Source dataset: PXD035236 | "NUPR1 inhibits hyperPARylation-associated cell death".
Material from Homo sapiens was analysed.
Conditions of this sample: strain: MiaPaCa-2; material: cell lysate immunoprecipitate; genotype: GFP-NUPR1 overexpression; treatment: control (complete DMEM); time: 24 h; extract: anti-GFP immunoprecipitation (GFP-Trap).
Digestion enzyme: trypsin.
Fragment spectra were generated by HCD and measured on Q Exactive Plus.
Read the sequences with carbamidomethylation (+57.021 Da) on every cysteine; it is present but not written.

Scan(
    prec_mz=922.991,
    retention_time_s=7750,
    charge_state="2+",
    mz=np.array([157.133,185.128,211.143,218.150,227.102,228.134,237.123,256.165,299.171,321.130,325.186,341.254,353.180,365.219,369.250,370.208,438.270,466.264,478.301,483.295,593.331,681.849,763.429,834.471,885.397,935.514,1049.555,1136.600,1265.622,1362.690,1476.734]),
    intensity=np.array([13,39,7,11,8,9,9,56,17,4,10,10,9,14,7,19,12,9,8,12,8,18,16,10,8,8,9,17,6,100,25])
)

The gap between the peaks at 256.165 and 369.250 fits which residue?
The residue mass of leucine or isoleucine (L/I) is 113.084, which matches the gap of 113.085.

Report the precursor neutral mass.
The expression (m/z − 1.00728) × 2 evaluates to 1843.967 Da.

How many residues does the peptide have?
The peptide has 18 residues.

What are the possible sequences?
LAALNPESNTAGLDIFAK
Confidence: confident
Lower-ranked matches: none found

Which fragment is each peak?
1362.690,y13
256.165,b3
185.128,b2
1476.734,y14
370.208,internal AALN
681.849,y13²⁺
1136.600,y11
299.171,internal ALN
763.429,y7
365.219,y3
157.133,a2
483.295,b5
218.150,y2
341.254,a4
834.471,y8
325.186,internal LNP
228.134,internal LN
466.264,b5-NH3
1049.555,y10
478.301,y4
593.331,y5
935.514,y9
227.102,internal PE
369.250,b4
1265.622,y12